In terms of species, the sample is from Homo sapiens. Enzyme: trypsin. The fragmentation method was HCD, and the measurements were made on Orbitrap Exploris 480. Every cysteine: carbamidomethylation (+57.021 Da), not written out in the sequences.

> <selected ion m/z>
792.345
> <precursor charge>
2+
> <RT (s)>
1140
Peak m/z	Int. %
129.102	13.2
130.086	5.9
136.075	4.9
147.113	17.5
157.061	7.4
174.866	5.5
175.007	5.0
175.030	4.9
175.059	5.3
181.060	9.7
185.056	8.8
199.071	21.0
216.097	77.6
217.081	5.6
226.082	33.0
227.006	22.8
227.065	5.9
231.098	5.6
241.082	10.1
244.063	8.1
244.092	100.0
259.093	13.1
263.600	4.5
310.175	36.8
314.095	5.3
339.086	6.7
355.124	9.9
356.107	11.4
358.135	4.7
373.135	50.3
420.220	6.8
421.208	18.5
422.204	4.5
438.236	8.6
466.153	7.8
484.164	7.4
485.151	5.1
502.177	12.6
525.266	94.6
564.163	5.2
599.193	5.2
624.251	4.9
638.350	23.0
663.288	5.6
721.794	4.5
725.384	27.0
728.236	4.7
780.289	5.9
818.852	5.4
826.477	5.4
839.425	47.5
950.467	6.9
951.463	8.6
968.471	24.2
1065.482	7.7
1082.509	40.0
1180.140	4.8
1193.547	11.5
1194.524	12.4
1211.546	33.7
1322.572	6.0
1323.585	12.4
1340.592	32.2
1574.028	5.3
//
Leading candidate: NEEENENSISQYK
Reliability: almost certain, 99%
Modified residues: none | Chemical formula: C64H98N18O29 | Intensity explained: 80% | Backbone bonds with an ion: 11 of 12 | Order not shown by the fragments: N1-E2
Ion assignments: y1 (147.113), y2 (310.175), y3 (438.236), y4 (525.266), y5 (638.350), y6 (725.384), y7 (839.425), y7^2+ (420.220), y8 (968.471), y9 (1082.509), y10 (1211.546), y11 (1340.592), b2 (244.092), b3 (373.135), b4 (502.177), y1-18 (129.102), y1-17 (130.086), y3-17 (421.208), y9-17 (1065.482), y10-18 (1193.547), y10-17 (1194.524), y11-18 (1322.572), b2-18 (226.082), b2-17 (227.065), b3-18 (355.124), b3-17 (356.107), b4-18 (484.164), b4-17 (485.151), b5-17 (599.193), b6-17 (728.236), a2 (216.097), internal EE-28 (231.098), internal EE-18 (241.082), internal EE (259.093), internal NEN (358.135), immonium Y (136.075)